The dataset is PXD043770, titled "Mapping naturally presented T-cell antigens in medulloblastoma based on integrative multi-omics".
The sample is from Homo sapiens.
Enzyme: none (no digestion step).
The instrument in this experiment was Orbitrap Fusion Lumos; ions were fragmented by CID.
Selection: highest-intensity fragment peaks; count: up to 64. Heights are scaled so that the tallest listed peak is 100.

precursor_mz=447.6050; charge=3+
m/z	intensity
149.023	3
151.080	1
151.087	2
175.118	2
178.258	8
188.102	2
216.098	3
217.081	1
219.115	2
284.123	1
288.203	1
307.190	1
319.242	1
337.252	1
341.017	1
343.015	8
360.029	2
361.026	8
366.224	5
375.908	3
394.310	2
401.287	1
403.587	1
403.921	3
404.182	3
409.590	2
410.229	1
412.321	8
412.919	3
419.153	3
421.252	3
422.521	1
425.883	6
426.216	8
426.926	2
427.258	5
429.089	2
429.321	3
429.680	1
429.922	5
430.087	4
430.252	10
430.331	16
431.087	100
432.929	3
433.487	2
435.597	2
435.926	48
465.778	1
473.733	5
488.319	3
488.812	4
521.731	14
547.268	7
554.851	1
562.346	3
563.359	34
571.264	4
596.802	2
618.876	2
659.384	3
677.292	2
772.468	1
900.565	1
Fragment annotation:
y1 175.118
y2 288.203
y3 401.287
y4 488.319
y6 659.384
y7 772.468
y8 900.565
y10 2+ 563.359
y10 3+ 375.908
y11 3+ 409.590
b2 216.098
y10-NH3 2+ 554.851
a2 188.102
Suggested sequence: NTPKKLGNSLLR
Assignment confidence: 90%
Competing matches: none
Modifications: none
Precursor mass error: -0.3 ppm
Matched intensity: 15%
Backbone bonds with an ion: 9 of 11
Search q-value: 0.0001
Protein match: Nuclear mitotic apparatus protein 1 (NUMA1, Q14980)
Taxon: Homo sapiens
Observed mass: 1339.793 Da